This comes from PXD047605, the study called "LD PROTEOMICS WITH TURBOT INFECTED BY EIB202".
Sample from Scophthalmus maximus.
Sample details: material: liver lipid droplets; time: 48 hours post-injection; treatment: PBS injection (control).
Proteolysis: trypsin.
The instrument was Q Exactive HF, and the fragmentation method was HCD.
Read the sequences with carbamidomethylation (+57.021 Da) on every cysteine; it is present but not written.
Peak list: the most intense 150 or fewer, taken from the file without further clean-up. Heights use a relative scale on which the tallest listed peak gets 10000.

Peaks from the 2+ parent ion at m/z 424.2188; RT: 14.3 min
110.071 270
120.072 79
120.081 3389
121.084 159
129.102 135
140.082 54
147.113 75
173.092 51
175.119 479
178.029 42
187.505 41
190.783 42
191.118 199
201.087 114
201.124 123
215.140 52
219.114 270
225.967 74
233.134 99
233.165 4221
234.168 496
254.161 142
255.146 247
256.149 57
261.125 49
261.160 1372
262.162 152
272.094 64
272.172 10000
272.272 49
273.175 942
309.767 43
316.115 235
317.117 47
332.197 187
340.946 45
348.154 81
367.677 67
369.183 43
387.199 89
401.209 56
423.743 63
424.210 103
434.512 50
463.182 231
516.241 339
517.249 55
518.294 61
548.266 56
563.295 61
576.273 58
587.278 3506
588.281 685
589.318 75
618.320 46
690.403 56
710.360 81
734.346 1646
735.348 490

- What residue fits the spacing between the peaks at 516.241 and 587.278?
  Observed difference: 71.037. Matching residue: alanine (A). Residue mass: 71.037.

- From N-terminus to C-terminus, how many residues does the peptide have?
  7 residues long.

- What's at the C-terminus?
  Residue: arginine (R).

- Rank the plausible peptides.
  LFAEDPR 0.99

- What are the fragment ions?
  272.172 → y2+
233.165 → a2+
587.278 → y5+
120.081 → F immonium
734.346 → y6+
261.160 → b2+
273.175 → y2+ iso1
588.281 → y5+ iso1
234.168 → a2+ iso1
735.348 → y6+ iso1
175.119 → y1+
516.241 → y4+
219.114 → FA internal
255.146 → y2-NH3+
316.115 → AED internal
463.182 → FAED internal
191.118 → FA-CO internal
332.197 → b3+
121.084 → F immonium iso1
262.162 → b2+ iso1
254.161 → y2-H2O+
201.087 → AE internal
387.199 → y3+
348.154 → FAE internal
367.677 → y6++
256.149 → y2-NH3+ iso1
517.249 → y4+ iso1
173.092 → AE-CO internal
317.117 → AED internal iso1

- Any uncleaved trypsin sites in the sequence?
  Missed cleavages: none.